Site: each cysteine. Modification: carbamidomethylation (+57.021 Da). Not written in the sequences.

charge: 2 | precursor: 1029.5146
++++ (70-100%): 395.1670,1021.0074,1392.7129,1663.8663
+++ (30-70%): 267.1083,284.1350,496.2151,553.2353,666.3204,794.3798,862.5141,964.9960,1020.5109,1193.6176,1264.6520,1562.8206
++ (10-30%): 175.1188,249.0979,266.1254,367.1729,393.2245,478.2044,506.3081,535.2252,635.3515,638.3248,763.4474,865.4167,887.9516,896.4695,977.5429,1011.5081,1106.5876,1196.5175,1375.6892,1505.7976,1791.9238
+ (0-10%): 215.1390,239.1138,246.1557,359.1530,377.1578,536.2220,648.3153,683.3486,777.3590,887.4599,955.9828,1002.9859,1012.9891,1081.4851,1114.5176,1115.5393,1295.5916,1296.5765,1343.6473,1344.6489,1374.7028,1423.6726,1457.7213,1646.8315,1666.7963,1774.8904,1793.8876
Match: (ac)-SHQTGIQASEDVKEIFAR
ID confidence: secure, 99%
Lower-ranked matches: none close
Formula: C88H140N26O31 | Calculated monoisotopic mass: 2057.0178 Da | Precursor error: -1.5 ppm | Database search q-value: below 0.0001 | Source protein: Twinfilin-1 (Twf1, Q91YR1) | Observed mass: 2057.015 Da | Order taken from the database: none
Ions assigned: [(175.12, "y1 +R"), (246.16, "y2 +A"), (393.22, "y3 +F"), (506.31, "y4 +I"), (635.35, "y5 +E"), (763.45, "y6 +K"), (862.51, "y7 +V"), (977.54, "y8 +D"), (1106.59, "y9 +E"), (1193.62, "y10 +S"), (1264.65, "y11 +A"), (1392.71, "y12 +Q"), (1505.80, "y13 +I"), (1562.82, "y14 +G"), (1663.87, "y15 +T"), (1791.92, "y16 +Q"), (896.47, "y16++"), (965.00, "y17++ +H"), (267.11, "b2 +(ac)-SH"), (395.17, "b3 +Q"), (496.22, "b4 +T"), (553.24, "b5 +G"), (666.32, "b6 +I"), (794.38, "b7 +Q"), (865.42, "b8 +A"), (1081.49, "b10 +SE"), (1196.52, "b11 +D"), (1295.59, "b12 +V"), (1423.67, "b13 +K"), (1374.70, "y12-H2O"), (1375.69, "y12-NH3"), (1646.83, "y15-NH3"), (1774.89, "y16-NH3"), (887.46, "y16-H2O++"), (887.95, "y16-NH3++"), (955.98, "y17-H2O++"), (249.10, "b2-H2O"), (377.16, "b3-H2O"), (478.20, "b4-H2O"), (535.23, "b5-H2O"), (648.32, "b6-H2O"), (777.36, "b7-NH3"), (239.11, "a2"), (367.17, "a3"), (638.32, "a6"), (1020.51, "precursor-H2O++"), (1021.01, "precursor-NH3++"), (266.13, "HQ internal")]

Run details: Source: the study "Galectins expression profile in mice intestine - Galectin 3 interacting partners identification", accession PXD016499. Biological source: Mus musculus. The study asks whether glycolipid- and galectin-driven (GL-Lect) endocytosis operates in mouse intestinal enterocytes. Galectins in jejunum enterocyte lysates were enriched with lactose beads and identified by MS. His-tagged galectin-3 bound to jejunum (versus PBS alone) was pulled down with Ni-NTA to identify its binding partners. Sample details: strain: C57BL/6; material: jejunum enterocytes. The enzyme used for digestion was trypsin. The technique used to fragment the peptides was HCD.